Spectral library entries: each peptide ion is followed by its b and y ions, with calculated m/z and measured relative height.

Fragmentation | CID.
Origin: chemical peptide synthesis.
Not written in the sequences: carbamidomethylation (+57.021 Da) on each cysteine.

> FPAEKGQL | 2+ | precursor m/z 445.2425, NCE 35
245.13 10 b2
316.17 2 b3
371.71 100 y7++
379.70 3 b7++
573.30 1 b5
574.32 4 y5
645.36 37 y6
742.41 9 y7
758.38 3 b7

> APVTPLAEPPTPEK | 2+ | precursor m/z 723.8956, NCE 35
268.17 4 b3
369.21 18 b4
373.21 9 y3
474.26 2 y4
539.79 22 y10++
571.31 2 y5
579.35 6 b6
590.32 15 y11++
650.39 11 b7
668.36 44 y6
688.38 6 y13++
779.43 31 b8
797.40 11 y7
868.44 8 y8
981.53 5 y9
1074.58 11 b11
1078.58 100 y10
1179.63 18 y11
1278.69 6 y12
1300.68 3 b13

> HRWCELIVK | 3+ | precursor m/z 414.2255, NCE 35
147.11 18 y1
246.18 6 y2
294.17 4 b2
320.64 3 b4++
359.27 4 y3
385.16 22 b5++
441.71 100 b6++
472.35 5 y4
474.25 2 y7++
498.25 86 b7++
547.78 24 b8++
552.31 15 y8++
601.39 5 y5
761.42 1 y6
769.32 2 b5
882.40 12 b6
947.50 2 y7
995.49 10 b7

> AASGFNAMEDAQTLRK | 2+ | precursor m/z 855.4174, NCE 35
303.21 5 y2
416.30 9 y3
434.20 4 b5
517.35 21 y4
546.28 4 y9++
548.25 5 b6
581.80 2 y10++
619.28 13 b7
638.82 20 y11++
645.40 16 y5
712.35 17 y12++
716.44 100 y6
740.86 26 y13++
750.32 9 b8
782.36 10 b15++
784.38 81 y14++
819.90 14 y15++
831.47 50 y7
879.37 6 b9
960.51 42 y8
994.39 32 b10
1065.43 3 b11
1091.55 57 y9
1162.59 38 y10
1193.49 6 b12
1276.63 33 y11
1294.54 4 b13
1407.62 4 b14
1423.70 3 y12
1480.72 2 y13
1563.72 4 b15
1567.75 2 y14

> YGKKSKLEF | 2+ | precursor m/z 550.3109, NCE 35
166.09 2 y1
221.09 2 b2
295.13 2 y2
346.71 2 b6++
349.19 5 b3
403.25 6 b7++
408.21 2 y3
440.27 17 y7++
467.77 100 b8++
468.78 19 y8++
477.28 38 b4
536.31 6 y4
564.31 2 b5
623.34 15 y5
692.41 10 b6
751.43 26 y6
805.49 15 b7
879.53 3 y7
934.54 4 b8
936.55 4 y8

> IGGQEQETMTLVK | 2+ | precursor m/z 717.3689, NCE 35
228.13 3 b3
246.18 14 y2
356.19 15 b4
359.27 20 y3
460.31 48 y4
485.24 15 b5
539.78 3 y9++
591.35 33 y5
603.81 11 y10++
613.29 12 b6
632.32 35 y11++
660.83 35 y12++
692.40 73 y6
742.34 11 b7
821.44 79 y7
843.38 8 b8
949.50 100 y8
974.42 18 b9
1075.47 11 b10
1078.54 94 y9
1188.56 15 b11
1206.60 2 y10
1263.62 8 y11
1287.62 30 b12
1320.65 16 y12

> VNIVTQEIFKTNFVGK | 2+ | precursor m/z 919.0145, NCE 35
303.20 12 y3
327.20 27 b3
426.27 11 b4
450.27 13 y4
470.77 3 y8++
527.32 8 b5
564.31 22 y5
586.84 5 b10++
591.83 7 y10++
637.36 9 b11++
655.38 10 b6
665.36 72 y6
694.38 3 b12++
706.38 57 y12++
755.92 74 y13++
767.92 37 b13++
784.42 36 b7
793.46 65 y7
812.46 65 y14++
817.45 11 b14++
845.96 11 b15++
869.48 32 y15++
897.50 80 b8
940.53 99 y8
1044.57 24 b9
1053.61 66 y9
1172.67 7 b10
1182.65 60 y10
1273.72 14 b11
1310.71 45 y11
1387.76 12 b12
1411.76 100 y12
1510.83 20 y13
1534.83 21 b13
1623.91 8 y14
1633.89 24 b14
1690.92 5 b15

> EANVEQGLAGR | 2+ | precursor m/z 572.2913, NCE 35
175.12 2 y1
201.09 1 b2
232.14 25 y2
303.18 51 y3
315.13 8 b3
414.20 16 b4
415.23 3 y8++
416.26 8 y4
472.25 17 y9++
473.28 50 y5
507.77 7 y10++
543.24 12 b5
601.34 48 y6
671.30 7 b6
728.32 2 b7
730.38 100 y7
829.45 12 y8
841.41 11 b8
912.44 14 b9
943.50 9 y9
969.46 4 b10

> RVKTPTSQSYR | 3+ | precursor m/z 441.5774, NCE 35
175.12 16 y1
243.16 8 b4++
256.18 8 b2
277.14 4 y4++
291.69 12 b5++
320.66 16 y5++
338.18 16 y2
342.21 28 b6++
384.27 72 b3
385.73 28 b7++
419.71 88 y7++
425.21 84 y3
470.23 20 y8++
485.32 28 b4
493.27 12 b9++
534.28 8 y9++
553.27 52 y4
574.81 20 b10++
583.81 8 y10++
640.30 100 y5
683.42 4 b6
741.35 24 y6
838.41 16 y7

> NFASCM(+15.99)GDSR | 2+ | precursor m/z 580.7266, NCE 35
175.12 2 y1
262.12 46 b2
333.16 21 b3
377.18 2 y3
414.65 3 y7++
420.19 6 b4
434.20 7 y4
450.17 8 y8++
523.71 15 y9++
727.25 3 b6
741.27 20 y6
828.30 63 y7
899.30 100 b8
986.33 2 b9